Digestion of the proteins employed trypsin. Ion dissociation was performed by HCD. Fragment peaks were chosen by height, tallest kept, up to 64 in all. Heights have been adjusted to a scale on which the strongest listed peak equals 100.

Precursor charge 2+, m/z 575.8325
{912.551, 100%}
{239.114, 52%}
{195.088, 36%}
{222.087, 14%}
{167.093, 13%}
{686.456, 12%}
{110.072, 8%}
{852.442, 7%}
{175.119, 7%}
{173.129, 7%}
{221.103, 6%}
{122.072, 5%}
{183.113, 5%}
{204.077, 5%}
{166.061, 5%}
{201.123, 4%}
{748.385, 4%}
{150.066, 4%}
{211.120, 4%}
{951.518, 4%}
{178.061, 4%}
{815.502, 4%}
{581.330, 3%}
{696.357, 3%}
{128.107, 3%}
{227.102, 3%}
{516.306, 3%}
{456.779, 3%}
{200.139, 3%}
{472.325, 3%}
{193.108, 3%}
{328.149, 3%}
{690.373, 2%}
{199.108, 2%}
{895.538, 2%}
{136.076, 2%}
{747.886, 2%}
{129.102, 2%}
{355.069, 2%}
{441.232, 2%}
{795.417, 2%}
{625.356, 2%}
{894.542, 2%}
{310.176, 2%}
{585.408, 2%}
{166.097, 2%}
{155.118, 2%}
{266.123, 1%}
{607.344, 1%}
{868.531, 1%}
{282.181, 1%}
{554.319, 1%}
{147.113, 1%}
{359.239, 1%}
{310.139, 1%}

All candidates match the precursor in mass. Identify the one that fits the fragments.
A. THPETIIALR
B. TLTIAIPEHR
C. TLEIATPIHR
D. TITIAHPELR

A
b and y ions that find a matching peak: 9 for A, 1 for B, 1 for C and 1 for D.

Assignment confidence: 99%
Matched peaks:
mz,ion
110.072,Imm-H
175.119,y1
199.108,int(PE-CO)
211.120,a2
221.103,b2-H2O
227.102,int(PE)
239.114,b2
310.139,int(PET-H2O)
328.149,int(PET)
359.239,y3
441.232,int(PETI)
456.779,y8 2+
472.325,y4
516.306,y9-H2O 2+
554.319,int(PETII)
585.408,y5
625.356,int(PETIIA)
686.456,y6
815.502,y7
894.542,y8-H2O
912.551,y8